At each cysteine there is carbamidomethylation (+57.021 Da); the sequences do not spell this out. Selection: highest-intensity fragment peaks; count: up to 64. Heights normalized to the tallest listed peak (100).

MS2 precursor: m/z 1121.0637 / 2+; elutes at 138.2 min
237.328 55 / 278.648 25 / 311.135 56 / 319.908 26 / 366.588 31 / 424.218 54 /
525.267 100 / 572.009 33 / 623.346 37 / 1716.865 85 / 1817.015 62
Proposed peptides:
- [Gln->pyro-Glu]-QQAITPVAYDSYLNAFTDLK (60%)
Fragment assignments:
237.328 55 = ? / 278.648 25 = ? / 311.135 56 = b3 / 319.908 26 = ? / 366.588 31 = ? / 424.218 54 = b4 /
525.267 100 = b5 / 572.009 33 = ? / 623.346 37 = y5 / 1716.865 85 = y15 / 1817.015 62 = ?

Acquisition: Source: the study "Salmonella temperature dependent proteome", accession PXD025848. Sample origin: Salmonella enterica subsp. enterica serovar Typhimurium str. 14028S. Experimental condition: strain: 14028s (NCTC 12023); genotype: wild type; material: whole cell lysate; treatment: growth temperature 20 °C; medium: LB medium. Proteolytic enzyme: trypsin. Note that the instrument was Q Exactive.